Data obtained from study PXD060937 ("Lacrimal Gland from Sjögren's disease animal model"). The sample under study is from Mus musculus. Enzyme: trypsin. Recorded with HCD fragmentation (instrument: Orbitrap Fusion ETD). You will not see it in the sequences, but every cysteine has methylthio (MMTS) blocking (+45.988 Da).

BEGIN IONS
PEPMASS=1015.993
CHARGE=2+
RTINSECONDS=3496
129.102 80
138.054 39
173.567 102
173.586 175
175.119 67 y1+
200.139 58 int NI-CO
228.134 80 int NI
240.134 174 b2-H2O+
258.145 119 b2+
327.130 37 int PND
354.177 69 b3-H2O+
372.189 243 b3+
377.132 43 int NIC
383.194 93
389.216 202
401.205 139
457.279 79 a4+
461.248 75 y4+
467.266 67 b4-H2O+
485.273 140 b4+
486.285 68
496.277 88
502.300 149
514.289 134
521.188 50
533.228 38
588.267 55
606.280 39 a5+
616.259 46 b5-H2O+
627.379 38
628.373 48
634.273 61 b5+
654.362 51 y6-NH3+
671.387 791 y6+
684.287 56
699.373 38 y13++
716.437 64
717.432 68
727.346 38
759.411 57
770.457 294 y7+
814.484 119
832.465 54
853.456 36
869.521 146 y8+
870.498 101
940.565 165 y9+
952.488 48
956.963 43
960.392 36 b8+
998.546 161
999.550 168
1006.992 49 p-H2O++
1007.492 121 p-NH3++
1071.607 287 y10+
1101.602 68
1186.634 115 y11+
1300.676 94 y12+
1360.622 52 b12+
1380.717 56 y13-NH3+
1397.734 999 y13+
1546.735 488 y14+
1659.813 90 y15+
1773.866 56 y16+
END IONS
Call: EKNICPNDMAVVPITANR
Certainty: firm
Chemical formula: C84H143N25O27S3 | Intensity explained: 67% | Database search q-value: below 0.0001 | From protein: Prolactin-inducible protein homolog (Pip, P02816) | Location: 119-136 | Observed mass: 2029.971 Da | Order not fixed by the main ion series: E1-K2, P13-I14, T15-N17